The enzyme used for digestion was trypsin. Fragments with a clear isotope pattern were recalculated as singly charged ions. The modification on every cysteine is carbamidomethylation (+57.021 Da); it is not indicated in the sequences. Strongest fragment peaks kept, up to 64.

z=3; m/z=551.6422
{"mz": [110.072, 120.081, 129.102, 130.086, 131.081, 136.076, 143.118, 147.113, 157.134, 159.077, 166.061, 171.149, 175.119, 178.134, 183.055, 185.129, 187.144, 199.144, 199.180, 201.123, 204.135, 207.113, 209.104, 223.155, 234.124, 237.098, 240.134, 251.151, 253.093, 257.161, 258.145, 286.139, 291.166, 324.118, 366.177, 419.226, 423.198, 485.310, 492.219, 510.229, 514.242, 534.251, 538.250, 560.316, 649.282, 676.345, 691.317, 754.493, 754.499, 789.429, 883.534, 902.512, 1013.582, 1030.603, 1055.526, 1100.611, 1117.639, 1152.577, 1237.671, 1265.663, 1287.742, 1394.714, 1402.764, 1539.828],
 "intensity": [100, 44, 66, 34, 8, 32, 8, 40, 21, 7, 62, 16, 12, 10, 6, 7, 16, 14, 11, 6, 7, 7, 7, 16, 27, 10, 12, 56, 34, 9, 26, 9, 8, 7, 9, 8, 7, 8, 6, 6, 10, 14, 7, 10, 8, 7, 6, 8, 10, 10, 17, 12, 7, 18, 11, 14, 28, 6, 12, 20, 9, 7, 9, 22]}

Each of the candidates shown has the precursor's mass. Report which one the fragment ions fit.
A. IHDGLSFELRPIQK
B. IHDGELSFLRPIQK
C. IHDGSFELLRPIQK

A

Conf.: near certain
Fragment ions:
- 147.113: y1
- 485.310: y4
- 754.493: y6
- 883.534: y7
- 1030.603: y8
- 1117.639: y9
- 1287.742: y11
- 1402.764: y12
- 1539.828: y13
- 251.151: b2
- 366.177: b3
- 423.198: b4
- 1265.663: b11
- 129.102: y1-18
- 130.086: y1-17
- 257.161: y2-18
- 258.145: y2-17
- 1013.582: y8-17
- 1100.611: y9-17
- 223.155: a2
- 1237.671: a11
- 201.123: int LS
- 253.093: int HD
- 286.139: int DGL
- 110.072: imm. H
- 120.081: imm. F